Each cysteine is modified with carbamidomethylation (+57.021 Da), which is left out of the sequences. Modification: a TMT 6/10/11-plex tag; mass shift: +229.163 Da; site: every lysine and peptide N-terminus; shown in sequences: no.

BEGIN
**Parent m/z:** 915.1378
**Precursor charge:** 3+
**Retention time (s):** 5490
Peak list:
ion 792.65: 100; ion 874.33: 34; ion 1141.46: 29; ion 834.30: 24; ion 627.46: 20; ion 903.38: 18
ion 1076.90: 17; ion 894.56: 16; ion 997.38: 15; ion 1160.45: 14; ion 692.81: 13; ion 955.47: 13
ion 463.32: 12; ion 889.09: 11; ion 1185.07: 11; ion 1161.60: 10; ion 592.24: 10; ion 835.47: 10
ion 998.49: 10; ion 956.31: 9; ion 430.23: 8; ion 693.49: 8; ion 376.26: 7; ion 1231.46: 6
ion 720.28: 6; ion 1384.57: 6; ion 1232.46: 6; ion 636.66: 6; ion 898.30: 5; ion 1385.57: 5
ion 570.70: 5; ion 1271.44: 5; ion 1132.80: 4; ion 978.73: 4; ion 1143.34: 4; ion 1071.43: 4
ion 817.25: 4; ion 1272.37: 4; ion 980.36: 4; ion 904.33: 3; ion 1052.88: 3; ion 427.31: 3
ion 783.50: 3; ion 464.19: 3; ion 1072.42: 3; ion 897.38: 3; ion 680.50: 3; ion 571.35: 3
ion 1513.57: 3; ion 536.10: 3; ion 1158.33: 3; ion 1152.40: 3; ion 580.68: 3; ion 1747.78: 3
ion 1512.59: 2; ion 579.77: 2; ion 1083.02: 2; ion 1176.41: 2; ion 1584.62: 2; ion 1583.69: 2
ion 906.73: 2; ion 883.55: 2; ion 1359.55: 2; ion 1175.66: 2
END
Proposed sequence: AEPGPQDFSLLQAYYNQESK
Match confidence: confident, 99%
Elemental formula: C118[13C]8H189N27[15N]2O39
Theoretical neutral mass: 2742.3907 Da
Precursor mass error: +0.3 ppm
Explained intensity: 77%
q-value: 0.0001
Source protein: Nonsense-mediated mRNA decay factor SMG8 (Smg8, Q8VE18)
Explained peaks: 376.26 = y1; 463.32 = y2; 592.24 = y3; 720.28 = y4; 834.30 = y5; 997.38 = y6; 1160.45 = y7; 580.68 = y7++; 1231.46 = y8; 1359.55 = y9; 430.23 = b2; 1071.43 = b8; 1158.33 = b9; 1271.44 = b10; 1384.57 = b11; 692.81 = b11++; 1512.59 = b12; 1583.69 = b13; 792.65 = b13++; 874.33 = b14++; 955.47 = b15++; 1076.90 = b17++; 1185.07 = b19++; 817.25 = y5-NH3; 980.36 = y6-NH3; 1143.34 = y7-NH3; 627.46 = b10-H2O++; 1141.46 = b9-NH3 or b18++; 464.19 = y2 isotope; 835.47 = y5 isotope; 998.49 = y6 isotope; 1072.42 = b8 isotope; 1161.60 = y7 isotope; 1232.46 = y8 isotope; 1272.37 = b10 isotope; 1385.57 = b11 isotope; 1513.57 = b12 isotope; 1584.62 = b13 isotope

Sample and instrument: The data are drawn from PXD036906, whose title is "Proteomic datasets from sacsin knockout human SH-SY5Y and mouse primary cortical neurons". Origin (species): Mus musculus. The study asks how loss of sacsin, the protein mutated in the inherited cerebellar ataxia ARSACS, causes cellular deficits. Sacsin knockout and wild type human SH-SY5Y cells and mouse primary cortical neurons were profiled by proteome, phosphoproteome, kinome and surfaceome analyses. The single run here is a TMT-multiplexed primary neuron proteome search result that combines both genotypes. Proteolytic enzyme: trypsin. Fragmentation by CID. Fragment tolerance: 0.5 m/z.